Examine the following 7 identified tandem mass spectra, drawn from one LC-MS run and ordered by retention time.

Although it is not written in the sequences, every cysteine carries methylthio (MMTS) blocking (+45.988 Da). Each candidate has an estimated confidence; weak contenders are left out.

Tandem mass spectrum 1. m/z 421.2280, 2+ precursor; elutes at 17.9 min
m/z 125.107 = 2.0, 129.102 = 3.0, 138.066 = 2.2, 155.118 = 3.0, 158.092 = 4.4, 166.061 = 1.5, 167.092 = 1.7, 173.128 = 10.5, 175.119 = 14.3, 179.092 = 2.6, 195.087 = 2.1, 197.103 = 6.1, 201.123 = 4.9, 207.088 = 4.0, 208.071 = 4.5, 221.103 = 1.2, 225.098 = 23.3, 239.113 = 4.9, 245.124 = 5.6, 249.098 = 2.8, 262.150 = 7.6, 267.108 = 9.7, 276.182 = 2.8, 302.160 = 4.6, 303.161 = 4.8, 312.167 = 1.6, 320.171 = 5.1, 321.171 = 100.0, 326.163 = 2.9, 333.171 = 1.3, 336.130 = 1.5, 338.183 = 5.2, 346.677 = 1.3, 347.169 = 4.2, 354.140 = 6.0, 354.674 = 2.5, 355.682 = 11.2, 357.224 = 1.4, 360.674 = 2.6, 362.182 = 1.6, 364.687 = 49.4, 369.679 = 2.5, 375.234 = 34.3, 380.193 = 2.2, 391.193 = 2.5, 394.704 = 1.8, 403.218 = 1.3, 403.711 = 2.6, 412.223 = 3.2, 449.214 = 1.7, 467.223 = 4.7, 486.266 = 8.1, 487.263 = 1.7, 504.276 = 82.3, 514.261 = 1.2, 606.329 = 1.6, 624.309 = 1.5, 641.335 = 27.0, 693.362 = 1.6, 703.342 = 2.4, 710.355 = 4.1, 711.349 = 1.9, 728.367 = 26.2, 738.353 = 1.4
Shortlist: {"LSHELSR": "near certain"}
Calculated monoisotopic mass: 840.4454 Da
Bonds covered: 6 of 6
Annotated peaks: y1-17 at 158.092, a2 at 173.128, y1 at 175.119, int(SH-28) at 197.103, b2 at 201.123, int(SH-18) at 207.088, int(SH) at 225.098, int(HE-28) at 239.113, y2-17 at 245.124, int(HE-18) at 249.098, y2 at 262.150, int(HE) at 267.108, y5-18^2 at 312.167, b3-18 at 320.171, y5^2 at 321.171, int(SHE-18) at 336.130, b3 at 338.183, int(SHE) at 354.140, y6-18^2 at 355.682, y3-18 at 357.224, int(HEL-18) at 362.182, y6^2 at 364.687, y3 at 375.234, int(HEL) at 380.193, prec-18^2 at 412.223, b4-18 at 449.214, b4 at 467.223, y4-18 at 486.266, y4 at 504.276, y5-17 at 624.309, y5 at 641.335, y6-18 at 710.355, y6 at 728.367

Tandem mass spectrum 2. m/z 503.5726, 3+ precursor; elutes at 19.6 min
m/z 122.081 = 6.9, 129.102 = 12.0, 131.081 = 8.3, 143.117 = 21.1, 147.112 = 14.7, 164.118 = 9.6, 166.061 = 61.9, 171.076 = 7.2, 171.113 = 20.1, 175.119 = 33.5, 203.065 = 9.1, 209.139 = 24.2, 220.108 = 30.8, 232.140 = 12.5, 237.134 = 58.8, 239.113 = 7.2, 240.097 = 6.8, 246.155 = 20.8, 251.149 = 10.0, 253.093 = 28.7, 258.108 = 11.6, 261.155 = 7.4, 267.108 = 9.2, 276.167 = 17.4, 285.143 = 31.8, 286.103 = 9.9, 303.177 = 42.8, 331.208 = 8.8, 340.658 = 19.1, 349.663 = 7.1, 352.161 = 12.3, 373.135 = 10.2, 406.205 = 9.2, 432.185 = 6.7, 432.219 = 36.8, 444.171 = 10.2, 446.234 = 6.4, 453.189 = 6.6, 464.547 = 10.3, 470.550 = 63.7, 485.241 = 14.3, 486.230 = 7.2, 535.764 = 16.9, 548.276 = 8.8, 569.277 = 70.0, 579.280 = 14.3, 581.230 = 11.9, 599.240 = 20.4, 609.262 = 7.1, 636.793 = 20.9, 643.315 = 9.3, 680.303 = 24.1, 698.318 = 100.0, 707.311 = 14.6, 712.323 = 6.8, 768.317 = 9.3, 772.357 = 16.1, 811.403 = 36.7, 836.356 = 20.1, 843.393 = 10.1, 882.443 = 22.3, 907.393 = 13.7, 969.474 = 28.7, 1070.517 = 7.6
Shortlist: {"VHDSTSAIEHEQR": "near certain"}
Calculated monoisotopic mass: 1507.7015 Da
Bonds covered: 10 of 12
Annotated peaks: y1 at 175.119, int(DS) at 203.065, a2 at 209.139, b2 at 237.134, int(EH-28) at 239.113, int(EQ-18) at 240.097, int(HD) at 253.093, int(EQ) at 258.108, int(EH) at 267.108, y4^2 at 285.143, y2 at 303.177, b3 at 352.161, y3 at 432.219, y12^3 at 470.550, y8^2 at 485.241, y9^2 at 535.764, y4 at 569.277, y10^2 at 579.280, b6-18 at 609.262, y11^2 at 636.793, b7-18 at 680.303, y7 at 882.443, y8 at 969.474, y9 at 1070.517

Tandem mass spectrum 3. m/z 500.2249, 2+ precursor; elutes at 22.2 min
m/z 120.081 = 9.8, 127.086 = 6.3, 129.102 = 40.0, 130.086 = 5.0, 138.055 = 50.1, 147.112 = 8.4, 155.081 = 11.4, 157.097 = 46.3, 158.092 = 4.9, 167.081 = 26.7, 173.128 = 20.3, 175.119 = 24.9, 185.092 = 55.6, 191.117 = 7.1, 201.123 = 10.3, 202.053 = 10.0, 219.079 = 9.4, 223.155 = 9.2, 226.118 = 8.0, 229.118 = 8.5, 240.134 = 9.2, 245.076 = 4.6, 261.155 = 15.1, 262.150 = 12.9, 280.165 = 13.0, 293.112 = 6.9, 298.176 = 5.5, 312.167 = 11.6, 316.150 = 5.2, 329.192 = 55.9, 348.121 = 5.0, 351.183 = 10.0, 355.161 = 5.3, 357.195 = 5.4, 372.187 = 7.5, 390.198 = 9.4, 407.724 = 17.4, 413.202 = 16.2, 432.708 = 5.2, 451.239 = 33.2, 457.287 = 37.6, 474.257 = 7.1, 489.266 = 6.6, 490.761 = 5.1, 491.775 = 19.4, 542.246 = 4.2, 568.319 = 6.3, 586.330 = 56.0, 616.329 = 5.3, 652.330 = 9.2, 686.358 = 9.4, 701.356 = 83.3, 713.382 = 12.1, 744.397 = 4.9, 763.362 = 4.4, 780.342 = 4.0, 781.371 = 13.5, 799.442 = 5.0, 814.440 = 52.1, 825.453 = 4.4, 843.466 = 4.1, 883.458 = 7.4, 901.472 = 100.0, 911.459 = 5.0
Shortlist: {"AM(+15.99)EYVENK": "very likely"}
Calculated monoisotopic mass: 998.4379 Da
Bonds covered: 6 of 7
Annotated peaks: y1-18 at 129.102, y1-17 at 130.086, y1 at 147.112, b2-64 at 155.081, b2 at 219.079, y2 at 261.155, b3 at 348.121, y3-18 at 372.187, y3 at 390.198, y4 at 489.266, y5 at 652.330, y6-18 at 763.362, y6 at 781.371

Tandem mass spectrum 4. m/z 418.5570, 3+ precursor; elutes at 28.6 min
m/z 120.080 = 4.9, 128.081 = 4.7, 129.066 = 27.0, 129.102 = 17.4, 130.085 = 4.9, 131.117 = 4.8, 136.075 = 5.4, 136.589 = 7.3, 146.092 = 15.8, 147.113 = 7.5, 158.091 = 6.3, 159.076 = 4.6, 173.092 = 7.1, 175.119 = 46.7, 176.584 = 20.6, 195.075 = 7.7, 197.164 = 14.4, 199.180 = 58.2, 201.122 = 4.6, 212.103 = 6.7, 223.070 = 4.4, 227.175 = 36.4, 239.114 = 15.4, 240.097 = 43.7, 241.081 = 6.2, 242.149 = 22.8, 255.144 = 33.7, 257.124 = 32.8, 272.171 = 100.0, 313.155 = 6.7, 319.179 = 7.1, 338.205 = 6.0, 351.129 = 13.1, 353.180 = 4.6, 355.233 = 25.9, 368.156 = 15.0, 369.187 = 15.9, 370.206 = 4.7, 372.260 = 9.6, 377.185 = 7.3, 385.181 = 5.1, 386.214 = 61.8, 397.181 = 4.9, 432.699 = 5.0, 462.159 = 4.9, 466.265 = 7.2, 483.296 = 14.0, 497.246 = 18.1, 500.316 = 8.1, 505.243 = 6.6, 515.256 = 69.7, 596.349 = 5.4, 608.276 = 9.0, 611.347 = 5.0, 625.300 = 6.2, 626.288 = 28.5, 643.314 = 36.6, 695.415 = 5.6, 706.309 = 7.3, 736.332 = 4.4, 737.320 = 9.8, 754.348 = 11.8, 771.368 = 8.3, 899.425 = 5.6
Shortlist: {"LLQQQQENPR": "near certain"}
Calculated monoisotopic mass: 1252.6524 Da
Bonds covered: 8 of 9
Annotated peaks: y2^2 at 136.589, y1-17 at 158.091, y1 at 175.119, a2 at 199.180, int(NP) at 212.103, b2 at 227.175, int(LQ) at 242.149, y2-17 at 255.144, int(QQ) at 257.124, y2 at 272.171, y5-18^2 at 313.155, b3-17 at 338.205, b3 at 355.233, y3-17 at 369.187, int(LQQ) at 370.206, y6-18^2 at 377.185, int(QQQ) at 385.181, y3 at 386.214, b4-17 at 466.265, b4 at 483.296, y4-18 at 497.246, y8-18^2 at 505.243, y4 at 515.256, b5 at 611.347, y5-18 at 625.300, y5-17 at 626.288, y5 at 643.314, y6-17 at 754.348, y6 at 771.368, y7 at 899.425

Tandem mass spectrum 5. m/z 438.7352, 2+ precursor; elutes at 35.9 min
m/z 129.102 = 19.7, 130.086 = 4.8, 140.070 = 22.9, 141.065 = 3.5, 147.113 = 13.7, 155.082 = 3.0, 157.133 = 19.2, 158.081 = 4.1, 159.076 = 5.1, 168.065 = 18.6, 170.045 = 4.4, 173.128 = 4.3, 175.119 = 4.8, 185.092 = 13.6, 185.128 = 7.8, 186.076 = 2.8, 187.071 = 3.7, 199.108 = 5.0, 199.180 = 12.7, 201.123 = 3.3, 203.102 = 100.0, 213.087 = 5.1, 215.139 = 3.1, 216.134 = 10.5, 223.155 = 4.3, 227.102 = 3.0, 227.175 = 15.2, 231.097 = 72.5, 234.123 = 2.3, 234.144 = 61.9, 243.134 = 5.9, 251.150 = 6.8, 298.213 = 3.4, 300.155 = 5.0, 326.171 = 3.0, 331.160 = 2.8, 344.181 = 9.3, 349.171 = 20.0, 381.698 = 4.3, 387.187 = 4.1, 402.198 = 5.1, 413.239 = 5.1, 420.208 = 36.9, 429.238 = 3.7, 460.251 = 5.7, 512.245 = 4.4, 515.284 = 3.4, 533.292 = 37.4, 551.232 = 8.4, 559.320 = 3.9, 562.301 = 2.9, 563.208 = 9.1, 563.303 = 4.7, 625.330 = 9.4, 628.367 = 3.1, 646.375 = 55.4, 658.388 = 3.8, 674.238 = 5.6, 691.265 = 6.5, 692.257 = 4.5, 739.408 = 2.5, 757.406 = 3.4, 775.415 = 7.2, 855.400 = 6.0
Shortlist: {"TELLADSK": "near certain"}
Calculated monoisotopic mass: 875.4600 Da
Bonds covered: 7 of 7
Annotated peaks: y1-18 at 129.102, y1-17 at 130.086, y1 at 147.113, int(LA-28) at 157.133, int(AD-28) at 159.076, int(LA) at 185.128, int(AD) at 187.071, int(LL-28) at 199.180, a2 at 203.102, b2-18 at 213.087, int(EL-28) at 215.139, y2-18 at 216.134, int(LL) at 227.175, b2 at 231.097, y2 at 234.144, int(EL) at 243.134, int(LLA) at 298.213, int(LAD) at 300.155, b3-18 at 326.171, y3-18 at 331.160, b3 at 344.181, y3 at 349.171, int(LADS) at 387.187, y4-18 at 402.198, int(LLAD) at 413.239, y4 at 420.208, y5-18 at 515.284, y5 at 533.292, y6-18 at 628.367, y6 at 646.375, y7-18 at 757.406, y7 at 775.415

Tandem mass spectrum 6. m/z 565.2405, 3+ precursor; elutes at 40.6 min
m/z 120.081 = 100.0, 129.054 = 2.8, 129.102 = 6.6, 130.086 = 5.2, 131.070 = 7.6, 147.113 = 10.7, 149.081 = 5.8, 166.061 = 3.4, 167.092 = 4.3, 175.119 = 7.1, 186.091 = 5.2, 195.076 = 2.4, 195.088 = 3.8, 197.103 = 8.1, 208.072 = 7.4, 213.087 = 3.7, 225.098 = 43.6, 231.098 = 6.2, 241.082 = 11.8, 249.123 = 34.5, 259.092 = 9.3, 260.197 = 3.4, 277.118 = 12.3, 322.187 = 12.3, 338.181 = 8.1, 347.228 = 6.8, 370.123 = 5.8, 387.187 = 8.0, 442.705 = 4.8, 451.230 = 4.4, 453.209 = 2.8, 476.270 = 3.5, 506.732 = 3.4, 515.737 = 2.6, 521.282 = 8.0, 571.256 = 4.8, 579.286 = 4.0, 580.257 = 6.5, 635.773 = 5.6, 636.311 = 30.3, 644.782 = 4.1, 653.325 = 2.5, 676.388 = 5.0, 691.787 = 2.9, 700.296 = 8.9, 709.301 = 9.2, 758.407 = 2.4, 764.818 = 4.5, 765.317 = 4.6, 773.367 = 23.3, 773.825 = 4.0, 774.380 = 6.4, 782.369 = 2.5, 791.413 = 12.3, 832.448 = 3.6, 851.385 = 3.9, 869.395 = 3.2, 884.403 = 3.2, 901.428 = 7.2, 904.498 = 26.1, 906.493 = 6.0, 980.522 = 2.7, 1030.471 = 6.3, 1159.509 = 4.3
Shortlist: {"FEEEEEQHGQEFR": "near certain"}
Calculated monoisotopic mass: 1692.7016 Da
Bonds covered: 12 of 12
Annotated peaks: imm(F) at 120.081, int(HG-28) at 167.092, y1 at 175.119, int(HG) at 195.088, int(EE-28) at 231.098, int(EE-18) at 241.082, a2 at 249.123, int(EE) at 259.092, b2 at 277.118, y2 at 322.187, y6^2 at 387.187, y7-17^2 at 442.705, y3 at 451.230, y8-18^2 at 506.732, y8^2 at 515.737, y9-18^2 at 571.256, y4 at 579.286, y9^2 at 580.257, y10-18^2 at 635.773, y5 at 636.311, y10^2 at 644.782, y11-18^2 at 700.296, y11^2 at 709.301, y12-18^2 at 764.818, y12-17^2 at 765.317, y6 at 773.367, y12^2 at 773.825, y7-17 at 884.403, y7 at 901.428, y8 at 1030.471, y9 at 1159.509
Likely interfering peptide: SHLDTVESLK, 2+, precursor 564.80. Ions: y1 at 147.113, b2 at 225.098, y2 at 260.197, b3 at 338.181, y3 at 347.228, b4 at 453.209, y4 at 476.270, b6 at 653.325, y6 at 676.388, b7 at 782.369, y7 at 791.413, b8 at 869.395, y8 at 904.498

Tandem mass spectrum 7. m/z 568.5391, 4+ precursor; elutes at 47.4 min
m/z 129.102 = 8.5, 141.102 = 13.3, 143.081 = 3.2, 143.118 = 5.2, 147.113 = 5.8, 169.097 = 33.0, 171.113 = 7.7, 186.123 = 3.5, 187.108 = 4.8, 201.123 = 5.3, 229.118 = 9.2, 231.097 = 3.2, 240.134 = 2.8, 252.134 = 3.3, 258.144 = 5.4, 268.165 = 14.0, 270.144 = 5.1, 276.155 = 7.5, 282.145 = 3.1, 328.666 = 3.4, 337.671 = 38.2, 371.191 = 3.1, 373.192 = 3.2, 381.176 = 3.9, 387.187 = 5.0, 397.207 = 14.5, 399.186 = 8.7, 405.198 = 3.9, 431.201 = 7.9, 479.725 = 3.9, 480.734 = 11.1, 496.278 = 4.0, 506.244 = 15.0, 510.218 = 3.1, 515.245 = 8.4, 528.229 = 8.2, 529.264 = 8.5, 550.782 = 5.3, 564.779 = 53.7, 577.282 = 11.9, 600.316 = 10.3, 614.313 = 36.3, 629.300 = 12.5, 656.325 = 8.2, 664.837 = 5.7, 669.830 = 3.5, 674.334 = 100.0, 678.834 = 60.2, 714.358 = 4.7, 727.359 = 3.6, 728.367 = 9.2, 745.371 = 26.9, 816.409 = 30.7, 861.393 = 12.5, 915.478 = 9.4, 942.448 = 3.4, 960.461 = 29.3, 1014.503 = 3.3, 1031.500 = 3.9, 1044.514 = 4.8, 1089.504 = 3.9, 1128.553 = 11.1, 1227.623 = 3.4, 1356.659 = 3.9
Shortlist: {"KKDTSGEDVPAVEVAAPATEEK": "near certain"}
Calculated monoisotopic mass: 2270.1278 Da
Bonds covered: 15 of 21
Source protein: Nop domain-containing protein (AXG93_3105s1200, A0A176WKQ4)
Annotated peaks: b2^2 at 129.102, int(PA-28) at 141.102, int(AA) at 143.081, int(AV-28) at 143.118, y1 at 147.113, int(PA) at 169.097, int(AV) at 171.113, int(VE-28) at 201.123, int(VE) at 229.118, int(TE) at 231.097, int(AAP) at 240.134, int(PAT-18) at 252.134, y2-18 at 258.144, int(VPA) at 268.165, int(PAT) at 270.144, y2 at 276.155, y6-18^2 at 328.666, y6^2 at 337.671, int(EVAA) at 371.191, y7^2 at 373.192, y3-18 at 387.187, int(PAVE) at 397.207, int(PATE) at 399.186, y3 at 405.198, b8^2 at 431.201, b9^2 at 480.734, int(PAVEV) at 496.278, y4 at 506.244, int(PATEE) at 528.229, b10^2 at 529.264, b11^2 at 564.779, y5 at 577.282, b12^2 at 614.313, y6-18 at 656.325, b13-18^2 at 669.830, y6 at 674.334, b13^2 at 678.834, y7-18 at 727.359, b14^2 at 728.367, y7 at 745.371, y8 at 816.409, b8 at 861.393, y9 at 915.478, b9-18 at 942.448, b9 at 960.461, y10 at 1044.514, b11 at 1128.553, b12 at 1227.623, b13 at 1356.659

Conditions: Organism of origin: Marchantia polymorpha. Digestion of the proteins employed trypsin. Note that the data were acquired on Orbitrap Exploris 480 with HCD fragmentation.